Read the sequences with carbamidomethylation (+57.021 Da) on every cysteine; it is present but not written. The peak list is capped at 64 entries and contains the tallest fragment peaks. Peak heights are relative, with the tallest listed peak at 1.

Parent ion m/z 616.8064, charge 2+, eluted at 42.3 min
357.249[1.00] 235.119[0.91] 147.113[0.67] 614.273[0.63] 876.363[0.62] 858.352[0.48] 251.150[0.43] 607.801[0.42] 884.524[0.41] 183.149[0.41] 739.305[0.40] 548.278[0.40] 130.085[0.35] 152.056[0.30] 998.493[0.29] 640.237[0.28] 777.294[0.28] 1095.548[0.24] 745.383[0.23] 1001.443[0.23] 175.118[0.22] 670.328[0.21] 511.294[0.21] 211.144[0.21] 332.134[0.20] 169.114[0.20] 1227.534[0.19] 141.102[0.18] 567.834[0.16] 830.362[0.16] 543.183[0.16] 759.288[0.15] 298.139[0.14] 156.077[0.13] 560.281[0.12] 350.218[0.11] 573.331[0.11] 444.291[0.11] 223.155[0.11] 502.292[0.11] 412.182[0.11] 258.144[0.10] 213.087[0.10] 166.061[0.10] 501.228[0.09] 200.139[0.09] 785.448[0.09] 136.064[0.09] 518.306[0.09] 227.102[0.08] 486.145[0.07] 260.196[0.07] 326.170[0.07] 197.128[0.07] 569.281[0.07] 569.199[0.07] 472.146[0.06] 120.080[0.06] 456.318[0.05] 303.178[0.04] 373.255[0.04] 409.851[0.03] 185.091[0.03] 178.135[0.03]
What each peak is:
mz,ion
130.085,y1-NH3
147.113,y1
183.149,int. PI-CO
185.091,int. PD-CO
197.128,int. VP
211.144,int. PI
213.087,int. PD
235.119,b2
260.196,y2
326.170,int. PDI
332.134,b3-H2O
357.249,y3
456.318,y4
472.146,int. DIY[Phospho]
543.183,int. DIY[Phospho]A
548.278,y9++
569.199,int. PDIY[Phospho]
607.801,p-H2O++
640.237,int. PDIY[Phospho]A
739.305,int. PDIY[Phospho]AV
759.288,b6-H2O
777.294,b6
858.352,b7-H2O
876.363,b7
998.493,y8
1095.548,y9
Hits:
#1 HPDIY[Phospho]AVPIK (99%)
Modifications: phosphorylation on Y5; Calculated monoisotopic mass: 1231.6002 Da; Cleavages seen: 6 of 9; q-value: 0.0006; Protein match: Tight junction protein 2 (TJP2, Q9UDY2); Protein positions: 1114-1123

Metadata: Species: Homo sapiens. Experimental condition: material: cancer cell line. Proteolytic enzyme: trypsin. Measurements were performed with Q Exactive Plus as the instrument.